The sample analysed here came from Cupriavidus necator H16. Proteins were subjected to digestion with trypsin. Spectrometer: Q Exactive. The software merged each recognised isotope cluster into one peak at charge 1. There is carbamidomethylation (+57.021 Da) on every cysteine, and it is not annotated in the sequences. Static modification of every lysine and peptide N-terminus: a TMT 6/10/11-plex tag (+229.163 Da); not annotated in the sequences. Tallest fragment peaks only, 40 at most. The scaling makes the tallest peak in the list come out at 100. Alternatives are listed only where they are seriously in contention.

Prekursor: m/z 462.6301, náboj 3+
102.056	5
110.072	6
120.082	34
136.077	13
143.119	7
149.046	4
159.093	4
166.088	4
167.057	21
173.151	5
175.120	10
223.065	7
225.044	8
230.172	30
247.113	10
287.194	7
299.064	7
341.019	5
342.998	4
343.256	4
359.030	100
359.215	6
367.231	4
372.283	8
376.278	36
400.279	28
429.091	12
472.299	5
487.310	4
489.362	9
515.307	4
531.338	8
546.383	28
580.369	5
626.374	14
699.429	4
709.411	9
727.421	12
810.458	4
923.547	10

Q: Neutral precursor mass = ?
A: 1384.868 Da, found by subtracting 1.00728 from the m/z and multiplying the difference by 3.

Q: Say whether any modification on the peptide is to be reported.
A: No modifications to list.

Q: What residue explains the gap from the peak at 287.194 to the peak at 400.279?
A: The spacing of 113.085 matches leucine or isoleucine (L/I), whose residue mass is 113.084.

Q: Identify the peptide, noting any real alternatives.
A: GLPETLGLK [0.99]

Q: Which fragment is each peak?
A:
376.28: y1
489.36: y2
546.38: y3
287.19: b1
400.28: b2
626.37: b4
727.42: b5
709.41: b5-H2O
372.28: a2
699.43: a5
102.06: E immonium
230.17: cleaved tag

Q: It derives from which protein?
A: GMP synthase [glutamine-hydrolyzing] (guaA, Q0KA43), residues 358 to 366.

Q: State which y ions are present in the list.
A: y1, y2 and y3.